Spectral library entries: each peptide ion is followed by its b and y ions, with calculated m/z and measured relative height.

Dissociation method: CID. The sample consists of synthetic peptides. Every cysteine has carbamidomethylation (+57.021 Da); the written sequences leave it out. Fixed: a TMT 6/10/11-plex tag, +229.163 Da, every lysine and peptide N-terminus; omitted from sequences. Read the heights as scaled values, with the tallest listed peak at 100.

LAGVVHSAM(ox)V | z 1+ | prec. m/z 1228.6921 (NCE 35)
343.254;1.0 <b1>
414.291;9.0 <b2>
471.313;23.0 <b3>
560.250;11.0 <y5>
570.381;59.0 <b4>
659.318;6.0 <y6>
669.450;100.0 <b5>
758.387;1.0 <y7>
806.509;70.0 <b6>
815.408;9.0 <y8>
886.445;14.0 <y9>
893.541;60.0 <b7>
964.578;60.0 <b8>
1111.613;40.0 <b9>

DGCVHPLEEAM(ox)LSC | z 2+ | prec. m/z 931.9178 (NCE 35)
345.197;6.0 <b1>
379.165;2.0 <y3>
504.760;5.0 <b7++>
526.200;3.0 <y4>
562.249;9.0 <b3>
569.282;14.0 <b8++>
597.237;3.0 <y5>
633.803;25.0 <b9++>
661.318;21.0 <b4>
669.321;50.0 <b10++>
726.280;2.0 <y6>
742.839;97.0 <b11++>
798.377;100.0 <b5>
799.381;92.0 <b12++>
842.897;39.0 <b13++>
855.322;3.0 <y7>
895.429;3.0 <b6>
968.406;1.0 <y8>
1008.513;15.0 <b7>
1065.459;36.0 <y9>
1137.556;18.0 <b8>
1202.518;6.0 <y10>
1266.599;15.0 <b9>
1337.636;12.0 <b10>
1484.671;3.0 <b11>
1518.639;5.0 <y13>

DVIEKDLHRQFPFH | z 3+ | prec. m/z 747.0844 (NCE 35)
303.145;2.0 <y2>
345.197;7.0 <b1>
400.198;10.0 <y3>
416.217;2.0 <y6++>
444.266;4.0 <b2>
522.329;7.0 <b5++>
541.288;7.0 <y8++>
547.266;4.0 <y4>
557.350;4.0 <b3>
579.842;100.0 <b6++>
598.802;3.0 <y9++>
636.384;13.0 <b7++>
675.325;4.0 <y5>
686.392;38.0 <b4>
704.914;7.0 <b8++>
777.431;20.0 <y10++>
782.964;14.0 <b9++>
831.426;7.0 <y6>
841.952;8.0 <y11++>
846.994;11.0 <b10++>
898.494;11.0 <y12++>
920.528;42.0 <b11++>
948.028;18.0 <y13++>
968.485;13.0 <y7>
1042.588;91.0 <b13++>
1043.650;26.0 <b5>
1081.569;27.0 <y8>
1158.677;12.0 <b6>
1196.596;2.0 <y9>
1408.820;1.0 <b8>

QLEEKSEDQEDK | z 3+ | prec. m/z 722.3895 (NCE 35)
358.229;9.0 <b1>
374.706;2.0 <y4++>
376.276;29.0 <y1>
471.313;5.0 <b2>
491.303;9.0 <y2>
543.832;9.0 <b5++>
587.348;4.0 <b6++>
600.355;12.0 <b3>
620.345;5.0 <y3>
651.869;18.0 <b7++>
709.382;100.0 <b8++>
729.398;5.0 <b4>
748.404;37.0 <y4>
773.412;9.0 <b9++>
783.407;13.0 <y9++>
837.933;13.0 <b10++>
847.928;12.0 <y10++>
863.431;10.0 <y5>
895.446;61.0 <b11++>
904.470;29.0 <y11++>
992.473;2.0 <y6>
1079.505;4.0 <y7>
1086.656;1.0 <b5>
1417.757;2.0 <b8>

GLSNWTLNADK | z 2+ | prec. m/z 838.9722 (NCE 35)
287.192;2.0 <b1>
376.276;100.0 <y1>
400.276;22.0 <b2>
487.308;28.0 <b3>
491.303;13.0 <y2>
538.801;2.0 <y7++>
562.340;21.0 <y3>
601.351;16.0 <b4>
639.338;5.0 <y9++>
676.383;42.0 <y4>
695.880;6.0 <y10++>
787.430;3.0 <b5>
789.467;60.0 <y5>
888.478;52.0 <b6>
890.514;5.0 <y6>
1001.562;29.0 <b7>
1076.594;22.0 <y7>
1115.605;20.0 <b8>
1186.642;15.0 <b9>
1190.637;2.0 <y8>
1277.669;23.0 <y9>
1301.669;74.0 <b10>